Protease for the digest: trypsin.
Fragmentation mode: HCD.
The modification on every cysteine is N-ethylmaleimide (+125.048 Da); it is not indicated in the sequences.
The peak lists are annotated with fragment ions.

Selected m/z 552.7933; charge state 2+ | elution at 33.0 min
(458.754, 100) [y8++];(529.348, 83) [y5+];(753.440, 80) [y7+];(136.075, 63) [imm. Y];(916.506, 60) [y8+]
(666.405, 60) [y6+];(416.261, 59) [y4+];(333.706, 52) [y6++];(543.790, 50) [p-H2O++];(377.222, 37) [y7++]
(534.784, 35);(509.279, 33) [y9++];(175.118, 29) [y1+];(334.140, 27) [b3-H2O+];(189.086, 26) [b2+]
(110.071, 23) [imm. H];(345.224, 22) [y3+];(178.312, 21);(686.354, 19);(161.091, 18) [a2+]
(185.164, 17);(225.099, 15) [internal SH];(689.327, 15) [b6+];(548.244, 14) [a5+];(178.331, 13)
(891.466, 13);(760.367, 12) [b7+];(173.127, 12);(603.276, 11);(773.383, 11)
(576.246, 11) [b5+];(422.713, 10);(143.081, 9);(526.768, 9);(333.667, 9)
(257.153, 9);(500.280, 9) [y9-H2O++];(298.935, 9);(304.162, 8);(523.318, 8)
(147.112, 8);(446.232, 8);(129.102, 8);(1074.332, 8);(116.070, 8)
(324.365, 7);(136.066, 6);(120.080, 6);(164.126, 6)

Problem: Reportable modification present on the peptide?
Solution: No, there is none to report.

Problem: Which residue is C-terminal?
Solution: R, that is, arginine.

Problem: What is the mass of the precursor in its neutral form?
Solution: 1103.572 Da; that is (m/z − 1.00728) times 2.

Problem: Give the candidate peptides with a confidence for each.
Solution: STYSHLAGLR
Estimated confidence: very high

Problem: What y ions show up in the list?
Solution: y1, y3, y4, y5, y6, y7, y8 and y9.

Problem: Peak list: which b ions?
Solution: b2, b5, b6 and b7.